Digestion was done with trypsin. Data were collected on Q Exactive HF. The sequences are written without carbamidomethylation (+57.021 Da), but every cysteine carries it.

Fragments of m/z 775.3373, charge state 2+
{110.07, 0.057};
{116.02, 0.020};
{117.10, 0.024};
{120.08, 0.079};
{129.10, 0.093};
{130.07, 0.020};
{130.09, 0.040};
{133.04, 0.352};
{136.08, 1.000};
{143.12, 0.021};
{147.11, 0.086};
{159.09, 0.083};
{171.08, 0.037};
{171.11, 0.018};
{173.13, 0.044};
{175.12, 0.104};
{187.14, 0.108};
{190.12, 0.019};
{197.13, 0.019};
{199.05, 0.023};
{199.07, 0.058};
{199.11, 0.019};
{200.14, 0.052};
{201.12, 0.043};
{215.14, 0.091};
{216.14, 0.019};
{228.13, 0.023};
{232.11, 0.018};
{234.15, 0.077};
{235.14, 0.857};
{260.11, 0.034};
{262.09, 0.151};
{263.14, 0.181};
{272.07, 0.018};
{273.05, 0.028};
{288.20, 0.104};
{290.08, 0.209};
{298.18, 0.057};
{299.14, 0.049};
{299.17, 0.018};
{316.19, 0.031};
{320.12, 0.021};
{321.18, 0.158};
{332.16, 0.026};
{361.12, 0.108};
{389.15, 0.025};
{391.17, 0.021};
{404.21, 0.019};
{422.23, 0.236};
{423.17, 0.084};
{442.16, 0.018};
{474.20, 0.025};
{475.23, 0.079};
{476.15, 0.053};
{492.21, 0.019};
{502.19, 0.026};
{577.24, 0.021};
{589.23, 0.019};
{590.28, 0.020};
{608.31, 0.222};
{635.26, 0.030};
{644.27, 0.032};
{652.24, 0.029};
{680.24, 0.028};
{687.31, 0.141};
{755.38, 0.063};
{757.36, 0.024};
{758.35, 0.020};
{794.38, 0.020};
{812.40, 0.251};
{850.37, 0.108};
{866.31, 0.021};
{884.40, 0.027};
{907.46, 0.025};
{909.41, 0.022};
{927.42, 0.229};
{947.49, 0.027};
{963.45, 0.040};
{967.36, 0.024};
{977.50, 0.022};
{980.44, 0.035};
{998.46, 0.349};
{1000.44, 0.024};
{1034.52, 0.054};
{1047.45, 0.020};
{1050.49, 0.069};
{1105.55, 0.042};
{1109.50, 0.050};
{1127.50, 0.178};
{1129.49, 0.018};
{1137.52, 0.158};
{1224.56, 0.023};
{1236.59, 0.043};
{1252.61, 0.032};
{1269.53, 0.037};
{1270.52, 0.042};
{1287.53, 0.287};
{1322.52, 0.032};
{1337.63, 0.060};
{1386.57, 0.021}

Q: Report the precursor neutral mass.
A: The expression (m/z − 1.00728) × 2 evaluates to 1548.660 Da.

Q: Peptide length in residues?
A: Peptide length = 13 residues.

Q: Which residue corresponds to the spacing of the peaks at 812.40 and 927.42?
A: With a residue mass of 115.03, aspartate (D) matches the gap of 115.02.

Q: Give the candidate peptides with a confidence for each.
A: YVCEADGFWTSSK
Estimated confidence: secure, 99%

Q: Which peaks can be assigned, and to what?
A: Imm-F = 120.08 | y1-H2O = 129.10 | y1-NH3 = 130.09 | Imm-C(cam) = 133.04 | Imm-Y = 136.08 | y1 = 147.11 | Imm-W = 159.09 | y2-H2O = 216.14 | internal-VC-CO = 232.11 | y2 = 234.15 | a2 = 235.14 | internal-VC = 260.11 | internal-CE-CO = 262.09 | b2 = 263.14 | internal-CE-H2O = 272.07 | internal-CE = 290.08 | internal-DGF = 320.12 | y3 = 321.18 | internal-CEA = 361.12 | internal-VCE = 389.15 | y4 = 422.23 | b3 = 423.17 | internal-CEAD = 476.15 | y5 = 608.31 | y11-H2O++ = 635.26 | y11++ = 644.27 | y6 = 755.38 | y7 = 812.40 | y8-H2O = 909.41 | y8 = 927.42 | y9-H2O = 980.44 | y9 = 998.46 | y10-H2O = 1109.50 | y10 = 1127.50 | y11-H2O = 1269.53 | y11 = 1287.53

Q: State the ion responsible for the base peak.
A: The peak at m/z 136.08 is the ion Imm-Y, which here means the immonium ion of tyrosine.